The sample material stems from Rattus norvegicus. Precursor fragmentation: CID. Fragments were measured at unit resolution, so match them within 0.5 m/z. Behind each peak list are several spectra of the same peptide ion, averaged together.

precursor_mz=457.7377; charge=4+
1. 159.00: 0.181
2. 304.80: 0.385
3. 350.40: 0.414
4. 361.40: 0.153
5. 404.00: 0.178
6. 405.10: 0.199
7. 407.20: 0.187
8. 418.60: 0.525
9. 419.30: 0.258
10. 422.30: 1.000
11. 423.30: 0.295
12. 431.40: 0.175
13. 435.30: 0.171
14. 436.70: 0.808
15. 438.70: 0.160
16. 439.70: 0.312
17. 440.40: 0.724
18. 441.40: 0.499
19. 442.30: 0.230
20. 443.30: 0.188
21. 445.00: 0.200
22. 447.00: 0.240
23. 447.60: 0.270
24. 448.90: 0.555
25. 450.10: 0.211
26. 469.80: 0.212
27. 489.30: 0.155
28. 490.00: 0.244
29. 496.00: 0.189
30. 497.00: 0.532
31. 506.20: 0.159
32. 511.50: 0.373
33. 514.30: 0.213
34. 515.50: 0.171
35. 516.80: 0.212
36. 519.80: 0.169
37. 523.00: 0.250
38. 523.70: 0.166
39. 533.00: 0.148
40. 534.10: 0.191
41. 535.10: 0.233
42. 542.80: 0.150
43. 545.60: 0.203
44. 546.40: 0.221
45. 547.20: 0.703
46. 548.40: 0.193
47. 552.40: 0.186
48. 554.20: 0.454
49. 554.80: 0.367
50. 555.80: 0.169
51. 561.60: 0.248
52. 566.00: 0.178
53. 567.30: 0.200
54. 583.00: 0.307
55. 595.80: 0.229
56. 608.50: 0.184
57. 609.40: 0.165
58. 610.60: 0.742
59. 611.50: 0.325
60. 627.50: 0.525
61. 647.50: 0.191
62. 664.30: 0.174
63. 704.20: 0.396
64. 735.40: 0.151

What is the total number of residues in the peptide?
Peptide length = 14 residues.

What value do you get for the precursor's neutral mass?
It comes to 1826.922 Da, via (m/z − 1.00728) × 4.

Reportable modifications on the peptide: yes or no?
No modifications to list.

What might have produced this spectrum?
RQHWLDWAAEKYPK 0.99

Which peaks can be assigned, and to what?
b3	422.30
b8^2+	547.20
y8^2+	497.00
y9^2+	554.20
y11^2+	704.20
b4^2+	304.80
b9^2+	583.00
b3 13C	423.30
b10^2+	647.50
y3	407.20
imm W	159.00
y7^2+	404.00
y5	664.30
b5^2+	361.40
y6	735.40

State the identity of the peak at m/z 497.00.
The peak at m/z 497.00 comes from y8^2+, that is, the last 8 residues (WAAEKYPK), charge 2+.

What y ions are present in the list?
y3, y5, y6, y7, y8, y9 and y11.